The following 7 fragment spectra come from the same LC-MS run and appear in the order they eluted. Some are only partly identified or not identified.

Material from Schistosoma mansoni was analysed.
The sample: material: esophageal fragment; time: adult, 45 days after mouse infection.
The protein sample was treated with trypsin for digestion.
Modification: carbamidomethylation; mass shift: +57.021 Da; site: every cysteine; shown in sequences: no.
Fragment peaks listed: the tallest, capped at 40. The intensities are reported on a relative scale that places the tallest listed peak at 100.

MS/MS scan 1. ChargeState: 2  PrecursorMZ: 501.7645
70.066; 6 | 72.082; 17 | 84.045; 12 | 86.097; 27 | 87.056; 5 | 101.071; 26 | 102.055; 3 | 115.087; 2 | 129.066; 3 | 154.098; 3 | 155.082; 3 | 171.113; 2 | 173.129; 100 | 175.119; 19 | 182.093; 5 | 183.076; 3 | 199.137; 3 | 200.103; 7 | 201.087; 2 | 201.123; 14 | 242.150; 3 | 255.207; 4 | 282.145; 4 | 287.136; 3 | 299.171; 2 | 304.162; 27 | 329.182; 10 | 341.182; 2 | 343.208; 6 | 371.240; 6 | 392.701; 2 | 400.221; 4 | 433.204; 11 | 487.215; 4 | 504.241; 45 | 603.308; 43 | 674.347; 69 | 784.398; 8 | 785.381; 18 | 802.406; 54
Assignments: Imm-V (72.08); Imm-E-H2O (84.05); Imm-L/I (86.10); Imm-Q (101.07); Imm-E (102.06); AV internal (171.11); a2 (173.13); y1 (175.12); AE-H2O internal (183.08); QA internal (200.10); AE internal (201.09); b2 (201.12); IQ internal (242.15); y2-NH3 (287.14); QAV internal (299.17); y2 (304.16); b3 (329.18); y7-H2O^2 (392.70); b4 (400.22); y3 (433.20); y4-NH3 (487.22); y4 (504.24); y5 (603.31); y6 (674.35); y7-H2O (784.40); y7-NH3 (785.38); y7 (802.41)
Candidates, best first:
1. SIQAVAEER (confidence 0.99)

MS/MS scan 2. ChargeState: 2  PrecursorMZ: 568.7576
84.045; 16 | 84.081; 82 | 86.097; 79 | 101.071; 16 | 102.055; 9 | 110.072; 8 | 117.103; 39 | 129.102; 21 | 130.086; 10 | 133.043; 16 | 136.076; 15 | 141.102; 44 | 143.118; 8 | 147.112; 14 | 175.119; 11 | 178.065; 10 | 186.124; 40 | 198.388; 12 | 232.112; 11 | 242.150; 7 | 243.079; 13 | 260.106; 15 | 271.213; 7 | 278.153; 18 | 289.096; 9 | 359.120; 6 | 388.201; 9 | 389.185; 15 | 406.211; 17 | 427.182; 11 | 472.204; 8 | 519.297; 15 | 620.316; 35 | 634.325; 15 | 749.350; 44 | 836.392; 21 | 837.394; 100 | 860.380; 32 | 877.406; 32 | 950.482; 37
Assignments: Imm-Q-NH3 (84.05); Imm-K-NH3 (84.08); Imm-L/I (86.10); Imm-Q (101.07); y1-H2O (129.10); y1-NH3 (130.09); Imm-C(cam) (133.04); y1 (147.11); a2 (232.11); b2 (260.11); y2 (278.15); QDD internal (359.12); y3-H2O (388.20); y3-NH3 (389.19); y3 (406.21); QDDI internal (472.20); y4 (519.30); y5 (634.33); y6 (749.35); y7-NH3 (860.38); y7 (877.41)
Candidates, best first:
1. VCQDDIQMK (confidence 0.99)

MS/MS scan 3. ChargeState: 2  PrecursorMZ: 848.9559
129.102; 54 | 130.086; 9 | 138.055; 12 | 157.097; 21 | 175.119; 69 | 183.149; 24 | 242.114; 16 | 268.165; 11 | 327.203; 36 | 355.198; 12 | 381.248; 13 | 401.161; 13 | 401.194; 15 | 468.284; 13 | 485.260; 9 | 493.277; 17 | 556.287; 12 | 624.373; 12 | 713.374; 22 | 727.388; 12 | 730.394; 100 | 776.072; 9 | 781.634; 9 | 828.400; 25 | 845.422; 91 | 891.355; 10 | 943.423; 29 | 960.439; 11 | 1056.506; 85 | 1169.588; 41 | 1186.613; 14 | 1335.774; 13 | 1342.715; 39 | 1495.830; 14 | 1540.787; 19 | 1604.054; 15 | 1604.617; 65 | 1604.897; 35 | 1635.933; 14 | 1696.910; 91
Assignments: a2 (129.10); b2 (157.10); y1 (175.12); SGP internal (242.11); GPI internal (268.17); SGPI internal (355.20); GPII internal (381.25); y4-NH3 (485.26); b6-H2O (493.28); b7 (624.37); y6-NH3 (713.37); y13^2 (727.39); y6 (730.39); y7-NH3 (828.40); y7 (845.42); y8-NH3 (943.42); y8 (960.44); y9-NH3 (1056.51); y10-NH3 (1169.59); y10 (1186.61); y14 (1540.79)
Candidates, best first:
1. GVSGPIILDDEVNGRR (confidence 0.99)

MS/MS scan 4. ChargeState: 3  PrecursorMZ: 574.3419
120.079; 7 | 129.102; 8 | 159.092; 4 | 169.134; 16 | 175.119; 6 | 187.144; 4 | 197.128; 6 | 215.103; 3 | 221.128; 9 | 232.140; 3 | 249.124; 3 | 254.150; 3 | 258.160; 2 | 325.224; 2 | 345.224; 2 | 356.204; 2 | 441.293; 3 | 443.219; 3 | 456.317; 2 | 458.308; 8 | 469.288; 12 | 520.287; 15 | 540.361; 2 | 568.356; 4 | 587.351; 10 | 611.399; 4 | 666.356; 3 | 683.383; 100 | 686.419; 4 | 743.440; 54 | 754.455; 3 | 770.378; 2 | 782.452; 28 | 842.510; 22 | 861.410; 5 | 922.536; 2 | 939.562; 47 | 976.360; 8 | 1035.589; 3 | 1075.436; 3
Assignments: VP-CO internal (169.13); y1 (175.12); VP internal (197.13); VD internal (215.10); y2 (232.14); PVG internal (254.15); y3 (345.22); b4 (356.20); a5 (441.29); y4 (458.31); b5 (469.29); a6 (540.36); b6 (568.36); y5 (587.35); b7-NH3 (666.36); b7 (683.38); y6 (686.42); y7 (743.44); a8 (754.46); b8 (782.45); y8 (842.51); y9-NH3 (922.54); y9 (939.56); b11 (1035.59)
Candidates, best first:
1. RAGAIVDVPVGVELLGR (confidence 0.99)

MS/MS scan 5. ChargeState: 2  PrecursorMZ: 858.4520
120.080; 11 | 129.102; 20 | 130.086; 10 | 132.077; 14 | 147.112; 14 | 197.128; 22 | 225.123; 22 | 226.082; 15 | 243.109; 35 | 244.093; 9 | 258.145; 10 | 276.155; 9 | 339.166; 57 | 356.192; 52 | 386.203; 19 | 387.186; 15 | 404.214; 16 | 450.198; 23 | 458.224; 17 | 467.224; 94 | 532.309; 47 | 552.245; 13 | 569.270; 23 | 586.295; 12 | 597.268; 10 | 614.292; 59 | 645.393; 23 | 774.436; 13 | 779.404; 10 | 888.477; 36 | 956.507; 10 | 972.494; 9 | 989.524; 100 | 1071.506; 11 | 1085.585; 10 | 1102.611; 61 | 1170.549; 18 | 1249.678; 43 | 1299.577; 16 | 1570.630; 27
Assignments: Imm-F (120.08); y1-H2O (129.10); y1-NH3 (130.09); y1 (147.11); a2 (197.13); b2 (225.12); NE-H2O internal (226.08); NQ internal (243.11); NE internal (244.09); y2-H2O (258.15); y2 (276.16); b3 (339.17); LNQ internal (356.19); y3-H2O (386.20); y3-NH3 (387.19); y3 (404.21); b4-NH3 (450.20); LTNE internal (458.22); b4 (467.22); y4 (532.31); a5 (586.30); b5-NH3 (597.27); b5 (614.29); y5 (645.39); y6 (774.44); y7 (888.48); y8-NH3 (972.49); y8 (989.52); b9 (1071.51); y9-NH3 (1085.59); y9 (1102.61); y10 (1249.68)
Candidates, best first:
1. [Gln->pyro-Glu]-QLNQFLTNEIKQEK (confidence 0.99)

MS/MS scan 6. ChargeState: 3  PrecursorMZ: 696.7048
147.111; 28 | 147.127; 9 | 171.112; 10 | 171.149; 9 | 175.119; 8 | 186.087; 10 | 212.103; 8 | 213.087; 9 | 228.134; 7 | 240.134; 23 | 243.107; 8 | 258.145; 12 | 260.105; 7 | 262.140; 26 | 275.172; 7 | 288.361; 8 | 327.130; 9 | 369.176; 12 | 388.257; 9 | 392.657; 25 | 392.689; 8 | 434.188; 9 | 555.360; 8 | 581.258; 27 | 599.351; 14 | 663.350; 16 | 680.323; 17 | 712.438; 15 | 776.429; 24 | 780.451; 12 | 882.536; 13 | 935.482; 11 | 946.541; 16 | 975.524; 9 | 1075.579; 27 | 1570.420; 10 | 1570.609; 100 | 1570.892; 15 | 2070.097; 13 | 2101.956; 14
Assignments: y1 (147.11); b3 (243.11); y2-NH3 (258.15); y2 (275.17); b4-NH3 (327.13); y3 (388.26); y5-CH4SO (599.35); y5 (663.35); y6-CH4SO (712.44); y6 (776.43); y8-CH4SO (882.54); y8 (946.54); y9 (1075.58)
Candidates, best first:
1. GGQTEAVEKIEGIIM[Oxidation]QLQK (confidence 0.90)

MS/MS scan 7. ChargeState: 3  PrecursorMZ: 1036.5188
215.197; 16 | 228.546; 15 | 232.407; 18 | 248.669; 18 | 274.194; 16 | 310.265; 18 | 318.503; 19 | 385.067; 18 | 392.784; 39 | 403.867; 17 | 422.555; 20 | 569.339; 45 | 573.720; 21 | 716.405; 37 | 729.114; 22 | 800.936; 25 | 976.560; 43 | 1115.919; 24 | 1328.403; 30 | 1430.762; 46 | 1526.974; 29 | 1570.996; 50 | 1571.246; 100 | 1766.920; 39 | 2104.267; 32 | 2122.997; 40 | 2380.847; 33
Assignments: y5 (569.34); y6 (716.41); y8 (976.56); y12 (1430.76)
Candidates, best first:
1. GSDVEM[Oxidation]LQALQDFVQPDEIFIFPPISR (confidence 0.60)
2. none of these (confidence 0.40)